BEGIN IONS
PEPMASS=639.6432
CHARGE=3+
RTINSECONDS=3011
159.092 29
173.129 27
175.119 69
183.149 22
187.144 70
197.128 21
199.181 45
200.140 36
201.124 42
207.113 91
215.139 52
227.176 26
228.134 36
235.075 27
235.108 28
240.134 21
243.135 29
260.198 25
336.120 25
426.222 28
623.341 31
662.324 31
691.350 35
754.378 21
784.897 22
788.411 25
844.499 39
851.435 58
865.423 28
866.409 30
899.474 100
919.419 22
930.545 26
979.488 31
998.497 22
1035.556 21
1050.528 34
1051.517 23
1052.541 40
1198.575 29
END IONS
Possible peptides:
  YADGPSKAEFPMFESLK (confidence 90%)
Mods: none
Calculated monoisotopic mass: 1915.9026 Da
Error: +2.7 ppm
Bonds covered: 7 of 16
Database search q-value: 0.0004
Measured neutral mass: 1915.908 Da
Residues whose order the peaks leave open: Y1-A2, D3-K7, A8-E9, F13-S15, L16-K17
Ions assigned:
207.11	a2
235.11	b2
260.20	y2
426.22	y7^2
623.34	y5
754.38	y6
851.44	y7
919.42	b9
998.50	y8
1198.58	y10

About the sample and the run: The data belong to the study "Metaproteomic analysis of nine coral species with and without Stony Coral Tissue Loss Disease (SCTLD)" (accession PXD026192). Digestion protease: trypsin. The mass spectrometer was Orbitrap Fusion Lumos.